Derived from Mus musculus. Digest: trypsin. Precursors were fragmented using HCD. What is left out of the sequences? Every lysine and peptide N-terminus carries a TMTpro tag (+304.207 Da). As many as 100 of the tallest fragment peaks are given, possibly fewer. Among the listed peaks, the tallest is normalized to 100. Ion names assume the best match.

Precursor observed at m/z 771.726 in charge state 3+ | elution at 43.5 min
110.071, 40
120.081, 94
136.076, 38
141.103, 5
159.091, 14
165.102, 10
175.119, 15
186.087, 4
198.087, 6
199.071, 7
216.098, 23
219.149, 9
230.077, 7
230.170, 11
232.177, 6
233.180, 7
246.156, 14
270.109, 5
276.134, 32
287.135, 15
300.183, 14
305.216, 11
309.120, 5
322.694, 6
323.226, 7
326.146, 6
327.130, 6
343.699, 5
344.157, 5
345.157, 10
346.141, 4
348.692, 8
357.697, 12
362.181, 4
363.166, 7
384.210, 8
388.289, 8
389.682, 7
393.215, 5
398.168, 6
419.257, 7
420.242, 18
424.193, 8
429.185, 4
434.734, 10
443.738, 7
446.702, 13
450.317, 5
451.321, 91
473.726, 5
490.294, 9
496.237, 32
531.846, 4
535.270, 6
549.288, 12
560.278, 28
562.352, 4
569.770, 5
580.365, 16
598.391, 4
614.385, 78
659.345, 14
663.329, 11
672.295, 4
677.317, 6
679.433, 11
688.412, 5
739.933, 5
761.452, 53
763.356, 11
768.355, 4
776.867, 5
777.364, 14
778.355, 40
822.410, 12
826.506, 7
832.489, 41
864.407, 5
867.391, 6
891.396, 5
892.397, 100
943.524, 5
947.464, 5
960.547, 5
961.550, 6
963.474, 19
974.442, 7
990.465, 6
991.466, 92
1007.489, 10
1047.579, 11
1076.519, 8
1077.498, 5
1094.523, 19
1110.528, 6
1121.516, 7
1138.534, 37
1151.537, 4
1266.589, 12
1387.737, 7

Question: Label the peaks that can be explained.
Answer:
y1 +K: 451.321
y2 +Y: 614.385
y3 +F: 761.452
y4 +A: 832.489
y5 +Q: 960.547
y6 +S: 1047.579
y13 2+: 947.464
b1 +D: 420.242
b2 +E: 549.288
b3 +N: 663.329
b4 +D: 778.355
b5 +N: 892.397
b6 +V: 991.466
b7 +F: 1138.534
b8 +Q: 1266.589
y5-NH3: 943.524
b6-NH3: 974.442
b7-NH3: 1121.516
a5: 864.407
a6: 963.474
int QS-H2O: 198.087
int QS: 216.098
int ND: 230.077
int FQ: 276.134
int SQA: 287.135
int QSQ-H2O: 326.146
int QSQ: 344.157
int FQS-H2O: 345.157
int FQS: 363.166
Imm-F: 120.081
Imm-Y: 136.076
intact tag: 305.216

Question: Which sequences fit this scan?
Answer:
1) DENDNVFQSQAFYK	firm, 99%